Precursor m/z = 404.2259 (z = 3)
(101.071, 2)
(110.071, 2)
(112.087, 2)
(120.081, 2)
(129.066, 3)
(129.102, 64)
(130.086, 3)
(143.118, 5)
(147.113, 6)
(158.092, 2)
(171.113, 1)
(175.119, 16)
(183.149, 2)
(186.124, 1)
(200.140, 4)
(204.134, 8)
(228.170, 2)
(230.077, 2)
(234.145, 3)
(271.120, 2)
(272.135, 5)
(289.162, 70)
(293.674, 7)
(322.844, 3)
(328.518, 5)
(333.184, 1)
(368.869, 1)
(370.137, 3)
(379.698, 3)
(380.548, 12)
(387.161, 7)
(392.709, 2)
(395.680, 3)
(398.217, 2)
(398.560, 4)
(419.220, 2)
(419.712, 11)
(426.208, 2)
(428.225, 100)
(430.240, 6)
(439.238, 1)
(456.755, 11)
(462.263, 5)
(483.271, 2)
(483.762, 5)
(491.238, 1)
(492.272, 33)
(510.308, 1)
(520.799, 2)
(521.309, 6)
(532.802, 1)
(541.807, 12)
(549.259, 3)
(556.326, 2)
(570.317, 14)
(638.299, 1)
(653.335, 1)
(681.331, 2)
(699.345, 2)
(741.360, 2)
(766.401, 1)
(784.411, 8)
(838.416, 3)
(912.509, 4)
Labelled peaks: 175.119 -> y1 +R | 333.184 -> y3 +SA | 430.240 -> y4 +P | 293.674 -> y5^2 +R | 379.698 -> y7^2 +GD | 428.225 -> y8^2 +P | 492.272 -> y9^2 +K | 328.518 -> y9^3 | 541.807 -> y10^2 +V | 570.317 -> y11^2 +G | 380.548 -> y11^3 | 129.066 -> b2 +AG | 510.308 -> b6 | 158.092 -> y1-NH3 | 741.360 -> y7-NH3 | 838.416 -> y8-NH3 | 419.220 -> y8-H2O^2 | 419.712 -> y8-NH3^2 | 483.762 -> y9-NH3^2 | 532.802 -> y10-H2O^2 | 101.071 -> a2 | 200.140 -> a3 | 228.170 -> internal VK | 272.135 -> internal DR | 426.208 -> internal PGDR | 112.087 -> Imm-R-NH3
What it could be:
  AGVKPGDRPSAR: high, 99%
Molecular formula: C50H87N19O16
Calculated monoisotopic mass: 1209.6578 Da
Error: -1.6 ppm
Bond coverage: 10 of 11
Source protein: dITP/XTP pyrophosphatase (Amuc_0959, B2UQQ6)
Taxon: Akkermansia muciniphila
Neutral mass: 1209.656 Da
Residues the ladder does not order: S10-A11

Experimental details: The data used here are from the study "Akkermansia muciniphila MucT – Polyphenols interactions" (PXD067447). Source organism: Akkermansia muciniphila ATCC BAA-835. Experimental condition: strain: MucT (ATCC BAA-835); material: cells; medium: basal medium; treatment: vehicle control; time: 21 h. Digested with trypsin. Acquired on Orbitrap Exploris 480 with HCD.